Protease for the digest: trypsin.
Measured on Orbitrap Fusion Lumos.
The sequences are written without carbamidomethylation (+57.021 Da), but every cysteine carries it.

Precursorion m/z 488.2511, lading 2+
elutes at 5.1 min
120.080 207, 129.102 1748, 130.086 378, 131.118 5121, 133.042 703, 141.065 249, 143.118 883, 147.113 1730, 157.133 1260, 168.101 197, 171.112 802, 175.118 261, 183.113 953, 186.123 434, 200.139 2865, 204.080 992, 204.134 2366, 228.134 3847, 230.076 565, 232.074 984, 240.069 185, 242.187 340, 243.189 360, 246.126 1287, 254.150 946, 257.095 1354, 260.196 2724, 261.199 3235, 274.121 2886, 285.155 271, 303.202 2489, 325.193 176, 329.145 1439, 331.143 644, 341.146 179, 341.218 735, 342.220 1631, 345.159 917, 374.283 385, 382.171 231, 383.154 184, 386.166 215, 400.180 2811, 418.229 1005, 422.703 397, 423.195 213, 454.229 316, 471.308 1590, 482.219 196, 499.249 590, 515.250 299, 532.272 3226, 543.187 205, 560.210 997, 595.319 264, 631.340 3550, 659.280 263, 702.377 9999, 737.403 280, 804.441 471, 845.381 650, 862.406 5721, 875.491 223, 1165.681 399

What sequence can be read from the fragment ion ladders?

The neutral mass calculated from the precursor m/z 488.2511 and charge 2+ is 974.488 Da.

For the y series, read from the C-terminus and start from water plus a proton (19.018):
y1 147.113: +128.095 = K
y2 204.134: +57.021 = G
y3 303.202: +99.068 = V
y4 418.229: +115.027 = D
y5 532.272: +114.043 = N
y6 631.340: +99.068 = V
y7 702.377: +71.037 = A
y8 862.406: +160.029 = C(+57.02)
Last y -> MH+ (whole peptide): 113.09 = L/I

b series (read from the N-terminus; start 1.007, a proton):
b2 274.121: +273.114 = perhaps C(+57.02) + L/I, or S + W (order unknown)
b3 345.159: +71.038 = A

Result: LCAVNDVGK, 974.486 Da (calculated). The masses do not tell L from I, so that choice is not read from the ladders.

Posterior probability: 99%
Fragment assignments:
y1	147.113
y2	204.134
y3	303.202
y4	418.229
y5	532.272
y6	631.340
y7	702.377
y8	862.406
b2	274.121
b3	345.159
y1-18	129.102
y1-17	130.086
y2-18	186.123
y5-17	515.250
y8-17	845.381
y8-18^2	422.703
y8-17^2	423.195
a2	246.126
internal-AV-28	143.118
internal-AV	171.112
internal-CA-28	204.080
internal-ND	230.076
internal-CA	232.074
internal-AVN	285.155
internal-VND	329.145
internal-CAV	331.143
internal-NDVG	386.166
internal-AVND	400.180
C(cam) immonium	133.042